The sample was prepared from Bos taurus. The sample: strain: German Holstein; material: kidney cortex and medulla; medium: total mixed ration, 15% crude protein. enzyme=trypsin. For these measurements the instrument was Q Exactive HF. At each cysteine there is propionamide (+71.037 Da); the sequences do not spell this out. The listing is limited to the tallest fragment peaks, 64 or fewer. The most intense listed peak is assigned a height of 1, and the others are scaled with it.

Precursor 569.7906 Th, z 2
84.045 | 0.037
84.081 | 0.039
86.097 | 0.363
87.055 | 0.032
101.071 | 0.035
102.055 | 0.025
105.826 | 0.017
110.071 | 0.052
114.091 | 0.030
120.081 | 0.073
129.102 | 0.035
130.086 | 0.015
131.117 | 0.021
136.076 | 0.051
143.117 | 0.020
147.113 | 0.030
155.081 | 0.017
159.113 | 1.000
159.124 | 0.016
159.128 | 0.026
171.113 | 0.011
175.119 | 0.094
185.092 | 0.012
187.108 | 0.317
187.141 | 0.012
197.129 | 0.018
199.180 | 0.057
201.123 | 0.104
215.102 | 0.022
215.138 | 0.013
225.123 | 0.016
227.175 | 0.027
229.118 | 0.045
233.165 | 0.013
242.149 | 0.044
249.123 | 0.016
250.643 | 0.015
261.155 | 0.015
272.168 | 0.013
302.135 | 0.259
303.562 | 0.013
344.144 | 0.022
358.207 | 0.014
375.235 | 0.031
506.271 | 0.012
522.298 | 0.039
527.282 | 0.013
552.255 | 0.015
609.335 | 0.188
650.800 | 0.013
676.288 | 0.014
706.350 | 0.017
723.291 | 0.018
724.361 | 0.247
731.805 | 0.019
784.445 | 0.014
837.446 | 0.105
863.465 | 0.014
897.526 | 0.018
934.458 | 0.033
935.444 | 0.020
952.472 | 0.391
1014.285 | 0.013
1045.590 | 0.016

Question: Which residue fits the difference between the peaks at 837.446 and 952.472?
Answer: Here the gap is 115.026, a match for aspartate (D) with its residue mass of 115.027.

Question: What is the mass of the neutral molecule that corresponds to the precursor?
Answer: Take the m/z, subtract 1.00728, multiply what remains by 2, and you get 1137.567 Da.

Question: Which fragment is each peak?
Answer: 86.097: immonium L/I; 120.081: immonium F; 159.113: a2; 175.119: y1; 187.108: b2; 201.123: int TV; 215.102: int VD; 229.118: int DL; 249.123: int FT; 302.135: b3; 344.144: int DLD; 358.207: y3-NH3; 375.235: y3; 522.298: y4; 609.335: y5; 706.350: y6-H2O; 724.361: y6; 837.446: y7; 934.458: y8-H2O; 935.444: y8-NH3; 952.472: y8

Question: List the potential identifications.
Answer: SVDLDSFTVR (prob. 99%)

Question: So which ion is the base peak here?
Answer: m/z 159.113 represents a2, namely the first 2 residues (SV), charge 1+, minus CO.

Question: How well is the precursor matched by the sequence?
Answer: m/z calculated: 569.7906. Resulting error: 0.0 ppm.

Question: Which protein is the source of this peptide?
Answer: CD2 associated protein (CD2AP, A0A3Q1ME19), residues 589 to 598.

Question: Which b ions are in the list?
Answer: b2 and b3.